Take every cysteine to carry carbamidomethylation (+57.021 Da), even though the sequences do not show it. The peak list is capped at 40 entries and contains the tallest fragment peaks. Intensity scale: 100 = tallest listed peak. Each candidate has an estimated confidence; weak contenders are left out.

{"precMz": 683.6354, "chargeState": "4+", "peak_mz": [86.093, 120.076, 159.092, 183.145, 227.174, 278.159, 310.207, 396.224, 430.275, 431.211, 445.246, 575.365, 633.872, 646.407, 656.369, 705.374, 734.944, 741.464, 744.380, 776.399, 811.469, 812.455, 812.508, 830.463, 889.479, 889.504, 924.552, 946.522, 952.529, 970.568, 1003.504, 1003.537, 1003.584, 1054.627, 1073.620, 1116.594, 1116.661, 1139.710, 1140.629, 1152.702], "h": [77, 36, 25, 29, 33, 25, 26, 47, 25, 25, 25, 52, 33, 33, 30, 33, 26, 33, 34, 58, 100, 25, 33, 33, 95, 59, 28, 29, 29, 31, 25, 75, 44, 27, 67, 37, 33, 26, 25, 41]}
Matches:
- KLAYVAAGDLAPINAFIGGLAAQEVMK | 0.90
Modified residues: none | Formula: C125H203N31O35S | Theoretical neutral mass: 2730.4779 Da | Mass error: +12.7 ppm | Backbone bonds with an ion: 10 of 26 | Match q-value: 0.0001 | Taxon: Homo sapiens | Measured neutral mass: 2730.512 Da
Marked peaks: 278.159 = y2; 705.374 = y6; 776.399 = y7; 946.522 = y9; 1003.537 = y10; 1116.594 = y11; 575.365 = b5; 646.407 = b6; 889.479 = b9; 445.246 = b9^2; 1073.620 = b11; 633.872 = b13-NH3^2

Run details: Organism: Homo sapiens. Sample details: strain: 414C2 induced pluripotent stem cell line; material: cells. Digestion: trypsin. MS instrument: TripleTOF 5600.